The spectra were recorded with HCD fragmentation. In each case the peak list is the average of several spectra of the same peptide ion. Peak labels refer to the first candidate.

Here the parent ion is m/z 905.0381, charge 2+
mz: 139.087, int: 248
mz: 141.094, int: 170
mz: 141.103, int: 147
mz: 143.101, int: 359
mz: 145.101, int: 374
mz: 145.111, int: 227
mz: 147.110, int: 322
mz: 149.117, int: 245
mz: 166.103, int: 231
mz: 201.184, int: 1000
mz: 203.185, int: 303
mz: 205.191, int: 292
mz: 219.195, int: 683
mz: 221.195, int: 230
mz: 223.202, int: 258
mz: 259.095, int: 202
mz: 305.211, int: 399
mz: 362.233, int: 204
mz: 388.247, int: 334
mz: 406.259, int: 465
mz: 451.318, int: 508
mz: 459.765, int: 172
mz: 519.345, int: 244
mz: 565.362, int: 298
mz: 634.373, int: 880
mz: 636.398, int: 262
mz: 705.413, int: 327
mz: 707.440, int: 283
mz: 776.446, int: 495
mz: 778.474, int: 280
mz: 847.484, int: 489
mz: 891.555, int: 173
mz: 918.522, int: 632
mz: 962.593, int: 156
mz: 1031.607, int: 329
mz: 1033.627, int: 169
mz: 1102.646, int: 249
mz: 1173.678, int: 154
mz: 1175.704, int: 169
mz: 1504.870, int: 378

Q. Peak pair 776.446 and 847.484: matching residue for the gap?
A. The gap comes to 71.038. The residue that fits is alanine (A), residue mass 71.037.

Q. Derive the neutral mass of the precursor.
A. From (m/z − 1.00728) × 2 we get 1808.062 Da.

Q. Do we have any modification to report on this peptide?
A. Yes, record an iTRAQ 8-plex tag on the N-terminus and an iTRAQ 8-plex tag on K13.

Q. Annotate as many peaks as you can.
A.
ion	m/z
y1 +K[iTRAQ8plex]	451.318
y2 +N	565.362
y3 +A	636.398
y4 +A	707.440
y5 +A	778.474
y6 +L	891.555
y7 +A	962.593
y8 +A	1033.627
y10 +AA	1175.704
b1 +[iTRAQ8plex]-T	406.259
b2 +L	519.345
b3 +D	634.373
b4 +A	705.413
b5 +A	776.446
b6 +A	847.484
b7 +A	918.522
b8 +L	1031.607
b9 +A	1102.646
b10 +A	1173.678
cleaved tag	305.211

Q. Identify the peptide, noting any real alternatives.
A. [iTRAQ8plex]-TLDAAAALAAANK[iTRAQ8plex] [99%]

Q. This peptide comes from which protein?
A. Glycine--tRNA ligase beta subunit (glyS, P00961), residues 572 to 584.

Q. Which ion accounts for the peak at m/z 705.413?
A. The ion at m/z 705.413 is b4, corresponding to the first 4 residues (TLDA), charge 1+.

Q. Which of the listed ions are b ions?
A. b1, b2, b3, b4, b5, b6, b7, b8, b9 and b10.